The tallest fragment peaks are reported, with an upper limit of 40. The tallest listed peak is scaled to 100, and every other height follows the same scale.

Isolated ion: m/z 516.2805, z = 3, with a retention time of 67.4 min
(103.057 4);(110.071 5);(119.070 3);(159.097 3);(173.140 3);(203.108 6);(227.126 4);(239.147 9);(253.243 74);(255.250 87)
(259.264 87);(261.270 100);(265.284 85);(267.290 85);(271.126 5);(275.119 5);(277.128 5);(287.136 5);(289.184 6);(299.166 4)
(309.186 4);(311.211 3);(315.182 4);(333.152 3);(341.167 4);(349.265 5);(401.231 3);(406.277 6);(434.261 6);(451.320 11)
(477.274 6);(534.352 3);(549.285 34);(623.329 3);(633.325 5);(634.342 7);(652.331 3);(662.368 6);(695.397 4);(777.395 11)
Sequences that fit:
1. (tmtpro)-EDIDTAM(ox)K(tmtpro) [90%]
PTMs: a TMTpro tag on the N-terminus, oxidation on M7 and a TMTpro tag on K8; Calculated monoisotopic mass: 1545.8206 Da; Error: -0.6 ppm; Observed mass: 1545.820 Da; Order taken from the database: T5-M7
Peak identities: b1 (434.261), y1 (451.320), b2 (549.285), b3 (662.368), b4 (777.395)

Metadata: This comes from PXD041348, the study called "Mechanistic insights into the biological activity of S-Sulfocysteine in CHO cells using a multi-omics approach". Derived from Cricetulus griseus. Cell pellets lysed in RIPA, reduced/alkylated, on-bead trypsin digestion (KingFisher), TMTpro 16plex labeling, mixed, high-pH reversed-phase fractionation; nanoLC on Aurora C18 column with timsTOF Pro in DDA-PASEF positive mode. Sample details: run type: fraction series; strain: CHO-K1 GS; material: cells; extract: tryptic peptides, high pH reversed-phase fraction; fraction: fraction 1. The protease used was trypsin. The measurements were made on timsTOF Pro.